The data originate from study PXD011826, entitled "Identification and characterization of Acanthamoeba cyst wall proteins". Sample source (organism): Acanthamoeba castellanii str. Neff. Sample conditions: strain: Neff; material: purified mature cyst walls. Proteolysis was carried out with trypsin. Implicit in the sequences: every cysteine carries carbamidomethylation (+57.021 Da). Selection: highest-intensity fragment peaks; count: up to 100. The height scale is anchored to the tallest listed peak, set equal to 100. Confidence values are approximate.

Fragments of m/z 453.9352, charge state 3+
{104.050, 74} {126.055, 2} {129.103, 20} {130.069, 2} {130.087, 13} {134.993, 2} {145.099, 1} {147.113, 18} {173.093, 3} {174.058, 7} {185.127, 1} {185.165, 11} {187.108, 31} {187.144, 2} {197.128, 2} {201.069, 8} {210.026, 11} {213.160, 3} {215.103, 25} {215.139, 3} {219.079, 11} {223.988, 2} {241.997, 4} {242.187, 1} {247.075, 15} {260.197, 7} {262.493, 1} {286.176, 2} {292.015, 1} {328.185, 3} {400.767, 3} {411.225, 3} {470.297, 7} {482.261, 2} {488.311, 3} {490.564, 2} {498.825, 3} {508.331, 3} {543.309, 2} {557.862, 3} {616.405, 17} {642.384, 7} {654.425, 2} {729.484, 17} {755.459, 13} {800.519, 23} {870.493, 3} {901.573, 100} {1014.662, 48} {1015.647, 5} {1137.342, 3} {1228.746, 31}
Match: MDVLTALKEVLK - almost certain, 99%
Monoisotopic mass: 1358.7843 Da
Backbone bonds with an ion: 10 of 11
Species: Acanthamoeba castellanii
Residues whose order the peaks leave open: E9-V10
Annotated peaks:
* 104.050 = immonium M
* 129.103 = y1-18
* 130.087 = y1-17
* 145.099 = TA-28 internal
* 147.113 = y1
* 173.093 = TA internal
* 185.127 = AL internal
* 185.165 = VL-28 internal
* 187.108 = DV-28 internal
* 187.144 = LT-28 internal
* 197.128 = LT-18 internal
* 213.160 = VL internal
* 215.103 = DV internal
* 215.139 = LT internal
* 219.079 = a2
* 242.187 = y2-18
* 247.075 = b2
* 260.197 = y2
* 286.176 = LTA internal
* 328.185 = DVL internal
* 400.767 = y7^2
* 470.297 = y4-18
* 488.311 = y4
* 498.825 = y9-18^2
* 616.405 = y5
* 729.484 = y6
* 800.519 = y7
* 901.573 = y8
* 1014.662 = y9
* 1228.746 = y11